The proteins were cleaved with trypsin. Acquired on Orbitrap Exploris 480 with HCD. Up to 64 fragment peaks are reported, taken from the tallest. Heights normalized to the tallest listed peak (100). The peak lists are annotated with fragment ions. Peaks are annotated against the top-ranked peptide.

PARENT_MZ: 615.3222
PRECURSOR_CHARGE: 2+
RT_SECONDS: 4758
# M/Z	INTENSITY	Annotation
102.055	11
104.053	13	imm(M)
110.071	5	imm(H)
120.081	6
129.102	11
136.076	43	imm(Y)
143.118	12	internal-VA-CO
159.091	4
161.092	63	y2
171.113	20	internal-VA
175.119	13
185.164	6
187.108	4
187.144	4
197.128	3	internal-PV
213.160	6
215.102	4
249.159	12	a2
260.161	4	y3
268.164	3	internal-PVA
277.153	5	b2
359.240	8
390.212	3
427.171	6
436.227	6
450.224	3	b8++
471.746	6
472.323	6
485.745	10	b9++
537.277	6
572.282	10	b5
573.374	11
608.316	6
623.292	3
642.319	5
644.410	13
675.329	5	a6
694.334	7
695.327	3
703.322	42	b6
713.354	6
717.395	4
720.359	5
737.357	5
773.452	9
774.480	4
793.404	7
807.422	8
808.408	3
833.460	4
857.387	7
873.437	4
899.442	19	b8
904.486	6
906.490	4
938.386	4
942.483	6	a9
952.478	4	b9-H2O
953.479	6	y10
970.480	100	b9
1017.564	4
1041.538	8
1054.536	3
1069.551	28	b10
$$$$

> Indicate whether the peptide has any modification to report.
Modifications to report: none.

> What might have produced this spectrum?
1. YLTGHMPVAVAA | 0.99

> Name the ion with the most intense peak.
The signal at m/z 970.480 is annotated b9: the first 9 residues (YLTGHMPVA), charge 1+.

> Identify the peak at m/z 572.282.
m/z 572.282 represents b5, namely the first 5 residues (YLTGH), charge 1+.

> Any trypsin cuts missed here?
No.

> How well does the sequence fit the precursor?
m/z (calc) = 615.3210; error = +2.0 ppm.